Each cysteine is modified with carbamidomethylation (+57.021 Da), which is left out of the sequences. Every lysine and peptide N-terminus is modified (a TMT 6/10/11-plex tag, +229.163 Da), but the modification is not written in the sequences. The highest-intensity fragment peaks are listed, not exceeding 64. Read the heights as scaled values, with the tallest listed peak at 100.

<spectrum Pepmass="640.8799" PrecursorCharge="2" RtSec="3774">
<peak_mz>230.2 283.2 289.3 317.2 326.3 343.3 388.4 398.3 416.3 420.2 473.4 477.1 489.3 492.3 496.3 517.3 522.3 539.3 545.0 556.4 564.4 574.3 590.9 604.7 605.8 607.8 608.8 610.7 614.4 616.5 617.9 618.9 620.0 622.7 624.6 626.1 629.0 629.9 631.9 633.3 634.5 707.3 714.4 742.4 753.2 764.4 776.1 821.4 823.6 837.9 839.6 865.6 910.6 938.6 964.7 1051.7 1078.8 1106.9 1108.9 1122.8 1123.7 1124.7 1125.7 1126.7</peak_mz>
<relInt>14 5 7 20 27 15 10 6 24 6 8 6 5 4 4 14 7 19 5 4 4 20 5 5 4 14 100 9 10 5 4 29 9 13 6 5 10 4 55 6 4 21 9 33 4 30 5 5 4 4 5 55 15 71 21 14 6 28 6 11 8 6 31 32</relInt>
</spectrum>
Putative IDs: {"SVTGPAPVPAR": "almost certain, 99%"}
Elemental formula: C54[13C]4H98N15[15N]O16 | Calculated mass: 1279.7451 Da | Precursor error: +0.1 ppm | Share of listed intensity explained: 55% | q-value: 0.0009 | Organism: Paratrimastix pyriformis | Peptide ends: one end was not made by the enzyme
Peaks accounted for: 289.3 -> a1; 317.2 -> b1; 326.3 -> y3-NH3; 343.3 -> y3; 388.4 -> a2; 398.3 -> b2-H2O; 416.3 -> b2; 489.3 -> a3; 517.3 -> b3; 522.3 -> y5-NH3; 539.3 -> y5; 556.4 -> b4-H2O; 574.3 -> b4; 631.9 -> prec-H2O++; 707.3 -> y7; 714.4 -> a6; 742.4 -> b6; 764.4 -> y8; 821.4 -> b7-H2O; 839.6 -> b7; 865.6 -> y9; 910.6 -> a8; 938.6 -> b8; 964.7 -> y10; 1106.9 -> b10

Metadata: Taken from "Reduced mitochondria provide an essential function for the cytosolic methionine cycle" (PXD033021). The sample was obtained from Paratrimastix pyriformis. The sample: material: cells; tmt channels: differential centrifugation subcellular fractions (LOPIT). Proteins were digested with trypsin. The measurements used Orbitrap Fusion as the mass spectrometer and CID for fragmentation. Fragment m/z values are accurate only to about 0.5.